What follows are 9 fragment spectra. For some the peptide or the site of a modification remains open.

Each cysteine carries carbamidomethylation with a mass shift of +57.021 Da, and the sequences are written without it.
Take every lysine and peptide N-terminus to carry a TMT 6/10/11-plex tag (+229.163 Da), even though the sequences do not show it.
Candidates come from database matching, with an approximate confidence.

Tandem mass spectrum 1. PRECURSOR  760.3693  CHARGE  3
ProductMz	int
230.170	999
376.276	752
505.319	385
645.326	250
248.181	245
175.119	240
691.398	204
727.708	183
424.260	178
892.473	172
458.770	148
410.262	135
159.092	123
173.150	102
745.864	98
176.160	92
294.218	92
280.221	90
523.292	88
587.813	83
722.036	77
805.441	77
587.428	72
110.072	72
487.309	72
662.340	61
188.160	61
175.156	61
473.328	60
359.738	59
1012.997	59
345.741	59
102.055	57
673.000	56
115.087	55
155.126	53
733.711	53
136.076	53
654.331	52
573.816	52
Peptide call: KMES(ph)EEDSNWEK
P(correct): 99%
Precursor error: +2.8 ppm; From protein: Golgi phosphoprotein 3-like (GOLPH3L, Q9H4A5); Protein's organism: Homo sapiens
Peak assignments:
376.276 y1
505.319 y2
691.398 y3
805.441 y4
892.473 y5
587.428 b1
294.218 b1++
359.738 b2++
424.260 b3++
487.309 y2-H2O
458.770 b4-H3PO4++
523.292 b5-H3PO4++
587.813 b6-H3PO4++
645.326 b7-H3PO4++
745.864 b9-H3PO4++
727.708 precursor-H3PO4+++
102.055 E immonium
159.092 W immonium
230.170 cleaved tag

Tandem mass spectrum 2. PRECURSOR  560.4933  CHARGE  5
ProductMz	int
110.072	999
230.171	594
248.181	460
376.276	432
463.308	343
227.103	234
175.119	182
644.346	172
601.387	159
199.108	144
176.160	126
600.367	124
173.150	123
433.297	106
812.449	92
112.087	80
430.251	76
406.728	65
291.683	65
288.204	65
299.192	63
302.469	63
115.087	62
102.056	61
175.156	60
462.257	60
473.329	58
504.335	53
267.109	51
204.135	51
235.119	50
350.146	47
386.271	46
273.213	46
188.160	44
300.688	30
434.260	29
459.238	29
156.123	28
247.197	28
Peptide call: no peptide assigned

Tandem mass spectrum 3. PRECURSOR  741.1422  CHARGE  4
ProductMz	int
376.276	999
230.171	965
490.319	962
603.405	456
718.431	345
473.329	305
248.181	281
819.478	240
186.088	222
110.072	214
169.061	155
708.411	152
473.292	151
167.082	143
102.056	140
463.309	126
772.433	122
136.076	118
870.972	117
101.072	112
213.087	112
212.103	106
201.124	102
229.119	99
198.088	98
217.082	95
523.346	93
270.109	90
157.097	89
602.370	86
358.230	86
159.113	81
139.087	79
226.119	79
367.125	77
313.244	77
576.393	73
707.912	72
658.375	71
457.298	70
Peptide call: unidentified

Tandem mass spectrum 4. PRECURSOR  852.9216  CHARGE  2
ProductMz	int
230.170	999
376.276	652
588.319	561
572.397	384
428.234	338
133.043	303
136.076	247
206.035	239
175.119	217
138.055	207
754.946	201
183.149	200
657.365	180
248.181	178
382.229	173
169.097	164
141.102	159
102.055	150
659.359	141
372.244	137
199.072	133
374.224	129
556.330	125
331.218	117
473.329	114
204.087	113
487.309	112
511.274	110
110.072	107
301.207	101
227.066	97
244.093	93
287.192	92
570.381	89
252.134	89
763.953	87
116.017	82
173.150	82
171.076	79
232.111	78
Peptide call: GSIS(ph)TPNS(ph)PVK
P(correct): 65%
Other contenders: GSIST(ph)PNS(ph)PVK (prob. 30%); GSIS(ph)T(ph)PNSPVK (prob. 5%)
From protein: Tetratricopeptide repeat protein 28 (TTC28, Q96AY4); Protein's organism: Homo sapiens
Peak assignments for the first candidate:
376.276 y1
572.397 y3
287.192 b1
374.224 b2
487.309 b3
556.330 b4-H3PO4
230.170 cleaved tag

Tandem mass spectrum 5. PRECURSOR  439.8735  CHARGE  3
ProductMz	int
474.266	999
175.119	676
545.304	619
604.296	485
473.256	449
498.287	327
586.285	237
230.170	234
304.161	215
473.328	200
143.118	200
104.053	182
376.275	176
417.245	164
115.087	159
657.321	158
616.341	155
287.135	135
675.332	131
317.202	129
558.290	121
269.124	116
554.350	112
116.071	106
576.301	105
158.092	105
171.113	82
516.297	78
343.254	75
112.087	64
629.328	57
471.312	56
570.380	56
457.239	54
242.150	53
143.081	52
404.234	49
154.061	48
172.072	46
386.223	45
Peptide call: SSS(ph)MAAGLER
P(correct): 90%
Other contenders: SS(ph)SMAAGLER (prob. 5%)
Precursor error: -0.9 ppm; From protein: BAR/IMD domain-containing adapter protein 2 (BAIAP2, Q9UQB8); Protein's organism: Homo sapiens
Peak assignments for the first candidate:
175.119 y1
304.161 y2
417.245 y3
474.266 y4
545.304 y5
616.341 y6
317.202 b1
404.234 b2
158.092 y1-NH3
287.135 y2-NH3
457.239 y4-NH3
386.223 b2-H2O
473.256 b3-H3PO4
604.296 b4-H3PO4
675.332 b5-H3PO4
115.087 internal AA-CO
143.081 internal AA
143.118 internal GL-CO
171.113 internal GL
242.150 internal AGL
104.053 M immonium
112.087 R-NH3 immonium
230.170 cleaved tag

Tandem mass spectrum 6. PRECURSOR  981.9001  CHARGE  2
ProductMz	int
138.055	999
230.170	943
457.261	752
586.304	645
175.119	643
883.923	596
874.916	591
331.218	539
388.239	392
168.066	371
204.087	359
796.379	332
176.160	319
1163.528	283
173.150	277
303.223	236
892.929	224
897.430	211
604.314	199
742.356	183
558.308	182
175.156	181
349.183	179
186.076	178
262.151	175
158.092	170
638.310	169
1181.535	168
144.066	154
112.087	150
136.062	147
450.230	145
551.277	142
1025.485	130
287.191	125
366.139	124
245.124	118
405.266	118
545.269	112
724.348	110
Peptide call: TGS(ph)ESS(ph)QTGTSTTSSR
P(correct): 65%
Other contenders: TGS(ph)ES(ph)SQTGTSTTSSR (prob. 20%); TGSES(ph)S(ph)QTGTSTTSSR (prob. 10%)
From protein: Eukaryotic translation initiation factor 4B (EIF4B, P23588); Protein's organism: Homo sapiens
Peak assignments for the first candidate:
175.119 y1
262.151 y2
349.183 y3
450.230 y4
551.277 y5
638.310 y6
796.379 y8
897.430 y9
1025.485 y10
331.218 b1
388.239 b2
158.092 y1-NH3
245.124 y2-NH3
1181.535 y12-H3PO4
457.261 b3-H3PO4
586.304 b4-H3PO4
303.223 a1
112.087 R-NH3 immonium
230.170 cleaved tag

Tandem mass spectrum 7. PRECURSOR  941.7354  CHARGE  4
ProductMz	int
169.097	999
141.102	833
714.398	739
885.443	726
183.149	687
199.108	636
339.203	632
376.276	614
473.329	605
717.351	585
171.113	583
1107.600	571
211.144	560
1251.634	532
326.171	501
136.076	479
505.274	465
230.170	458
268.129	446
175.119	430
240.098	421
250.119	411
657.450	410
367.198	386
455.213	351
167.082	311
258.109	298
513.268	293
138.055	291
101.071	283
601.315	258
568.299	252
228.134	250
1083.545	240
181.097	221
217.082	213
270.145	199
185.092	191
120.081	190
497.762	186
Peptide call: no peptide assigned

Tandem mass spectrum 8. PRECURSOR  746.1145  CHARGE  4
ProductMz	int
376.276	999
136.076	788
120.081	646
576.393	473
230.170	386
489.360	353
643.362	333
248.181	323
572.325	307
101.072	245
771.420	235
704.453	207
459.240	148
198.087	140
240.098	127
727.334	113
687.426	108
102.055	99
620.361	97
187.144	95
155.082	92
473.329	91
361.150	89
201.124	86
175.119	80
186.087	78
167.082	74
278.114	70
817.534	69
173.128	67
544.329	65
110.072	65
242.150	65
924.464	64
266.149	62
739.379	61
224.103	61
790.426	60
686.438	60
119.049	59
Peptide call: no reliable match

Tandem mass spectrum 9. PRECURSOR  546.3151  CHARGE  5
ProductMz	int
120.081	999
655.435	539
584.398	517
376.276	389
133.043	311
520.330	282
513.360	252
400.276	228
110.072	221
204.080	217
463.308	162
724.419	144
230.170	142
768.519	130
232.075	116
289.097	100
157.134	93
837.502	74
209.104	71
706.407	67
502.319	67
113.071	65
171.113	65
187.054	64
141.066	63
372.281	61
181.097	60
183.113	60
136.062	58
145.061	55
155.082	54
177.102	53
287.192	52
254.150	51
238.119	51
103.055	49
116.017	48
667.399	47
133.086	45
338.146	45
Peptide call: GLIAAICAGPTALLAHEIGFGSK isolated at M+2
P(correct): 99%
From protein: Parkinson disease protein 7 (PARK7, Q99497); Protein's organism: Homo sapiens
Peak assignments:
376.276 y1
463.308 y2
520.330 y3
667.399 y4
724.419 y5
837.502 y6
287.192 b1
400.276 b2
513.360 b3
584.398 b4
655.435 b5
768.519 b6
502.319 y3-H2O
706.407 y5-H2O
372.281 a2
145.061 internal GS
155.082 internal GP
171.113 internal IG
204.080 internal CA-CO
209.104 internal AH
232.075 internal CA
289.097 internal CAG
338.146 internal AHE
110.072 H immonium
120.081 F immonium
133.043 C(cam) immonium
230.170 cleaved tag

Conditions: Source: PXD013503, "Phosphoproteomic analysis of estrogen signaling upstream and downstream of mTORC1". Sampled organism(s): Homo sapiens. The spectra were recorded on Q Exactive.